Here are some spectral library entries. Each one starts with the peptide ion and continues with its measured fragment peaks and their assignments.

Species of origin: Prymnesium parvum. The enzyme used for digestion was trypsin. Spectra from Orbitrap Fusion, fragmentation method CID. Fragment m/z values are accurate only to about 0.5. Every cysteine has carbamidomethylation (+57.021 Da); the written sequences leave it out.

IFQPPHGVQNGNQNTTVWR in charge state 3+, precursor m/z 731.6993
    233.14  17 a2+
    234.34  5
    261.00  13
    262.09  6
    361.21  18 y2+
    362.29  8
    363.18  9
    389.23  30 b3+
    390.25  19
    460.28  7 y3+
    546.85  6
    561.27  11 y4+
    617.20  6
    617.55  7
    634.16  10
    637.55  6
    639.30  10
    639.80  18
    645.19  14
    645.79  19 b12++
    660.52  6
    662.48  16 y5+
    663.35  7 y5+ iso1
    688.76  7
    689.18  6
    697.92  12
    698.44  17
    709.32  6
    709.95  11
    710.60  5
    714.22  12
    714.79  10
    717.92  8
    720.41  12 b6+
    720.86  16
    723.29  19
    723.83  5
    725.41  15
    726.30  10
    767.34  8
    776.50  6 y6+
    777.11  7
    777.49  10 b7+
    782.38  15
    783.29  9
    853.39  7
    895.02  21
    895.47  11
    896.09  6
    902.90  19
    903.44  76 y16++
    903.95  100
    904.47  27 y7+
    905.23  7
    905.59  6
    950.83  6
    958.52  9
    958.97  11
    959.45  26
    959.94  7
    967.45  18 y17++
    968.08  45
    1006.64  6
    1041.55  11
Assignment confidence: 0.99

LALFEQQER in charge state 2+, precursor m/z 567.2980
    175.08  8 y1+
    185.22  26 b2+
    217.07  8
    233.19  8
    245.09  23
    253.14  18
    254.24  8
    288.24  6
    289.17  6
    298.23  32 b3+
    299.18  13
    304.22  11 y2+
    356.19  8
    417.28  17 a4+
    418.24  15
    419.13  8
    432.30  23 y3+
    433.24  17
    445.29  19 b4+
    446.30  13
    466.76  8
    467.25  6
    475.63  100 y7++
    476.22  25
    496.25  12
    496.85  6
    499.36  10
    511.39  8
    523.07  13
    523.41  7
    529.36  6
    532.18  11
    538.25  9
    550.30  23
    555.84  6
    556.20  11
    558.88  59
    559.41  44
    560.28  27 y4+
    561.21  23
    561.93  24
    562.30  12
    587.29  7
    636.21  7
    664.00  11
    689.25  24 y5+
    689.58  19
    690.35  56
    691.32  17
    701.37  6
    702.38  11 b6+
    703.41  11
    711.42  13
    720.33  32
    720.87  29
    721.42  6
    836.41  42 y6+
    837.45  77
    838.40  24
    846.32  6
    949.42  6 y7+
    950.50  41
    951.49  16
    960.48  11
Assignment confidence: 0.99

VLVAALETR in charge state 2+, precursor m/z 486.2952
    160.09  22
    175.14  11 y1+
    185.17  33 a2+
    189.07  8
    205.08  16
    213.22  44 b2+
    215.19  10
    229.13  14
    233.12  32
    260.22  8
    267.19  24
    276.22  11 y2+
    295.07  9
    300.11  6
    303.16  7
    312.26  22 b3+
    316.24  16
    343.22  7
    374.25  41
    380.19  17 y7++
    383.11  13
    383.44  8 b4+
    391.21  17
    391.75  67
    392.24  33
    397.65  6
    399.67  7
    405.28  17 y3+
    413.52  35
    430.22  23
    443.27  7
    446.25  13
    454.30  29 b5+
    454.76  10
    459.12  6
    467.19  11
    467.69  68
    468.24  100
    470.21  28
    476.71  59
    477.24  98 precursor-H2O++
    477.70  8
    480.12  16
    518.28  67 y4+
    526.29  10
    542.25  19
    559.35  26
    567.39  13 b6+
    580.38  15
    589.39  36 y5+
    631.35  9
    660.38  48 y6+
    663.27  9
    677.29  28
    696.54  7 b7+
    738.44  70
    739.44  55
    743.49  9
    758.44  9
    759.45  91 y7+
    782.54  25
    826.26  9
    839.47  28
    840.50  16
Assignment confidence: 0.99